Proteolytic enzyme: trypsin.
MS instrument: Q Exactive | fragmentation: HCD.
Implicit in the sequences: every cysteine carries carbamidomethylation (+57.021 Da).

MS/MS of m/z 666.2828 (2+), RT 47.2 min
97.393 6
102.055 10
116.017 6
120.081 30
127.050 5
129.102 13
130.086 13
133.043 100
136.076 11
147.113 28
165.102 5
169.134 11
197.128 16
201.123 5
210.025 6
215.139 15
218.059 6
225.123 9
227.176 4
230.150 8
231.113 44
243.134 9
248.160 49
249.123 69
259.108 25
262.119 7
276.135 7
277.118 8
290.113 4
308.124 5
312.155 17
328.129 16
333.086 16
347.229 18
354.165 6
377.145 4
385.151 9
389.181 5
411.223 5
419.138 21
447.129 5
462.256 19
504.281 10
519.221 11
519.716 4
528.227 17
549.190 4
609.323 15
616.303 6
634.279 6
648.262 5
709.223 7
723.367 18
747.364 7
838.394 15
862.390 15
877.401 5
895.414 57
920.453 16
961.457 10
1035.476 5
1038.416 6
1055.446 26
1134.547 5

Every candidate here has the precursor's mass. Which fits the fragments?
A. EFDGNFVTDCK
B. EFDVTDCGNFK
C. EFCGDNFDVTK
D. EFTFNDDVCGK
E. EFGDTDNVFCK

The answer is C.

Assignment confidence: confident
Peak assignments:
147.113 y1
248.160 y2
347.229 y3
462.256 y4
609.323 y5
723.367 y6
838.394 y7
895.414 y8
1055.446 y9
528.227 y9^2
277.118 b2
129.102 y1-H2O
130.086 y1-NH3
230.150 y2-H2O
877.401 y8-H2O
1038.416 y9-NH3
519.221 y9-H2O^2
519.716 y9-NH3^2
259.108 b2-H2O
419.138 b3-H2O
102.055 a1
249.123 a2
201.123 int VT
218.059 int CG
262.119 int NF
333.086 int CGD
377.145 int DNF
447.129 int CGDN
120.081 imm(F)
133.043 imm(C(cam))
Likely interfering peptide: VPVDPMTSPPYK/2 at m/z 665.84, with b2 197.128, b4 411.223, y4 504.281, y8 920.453, y9 1035.476, y10 1134.547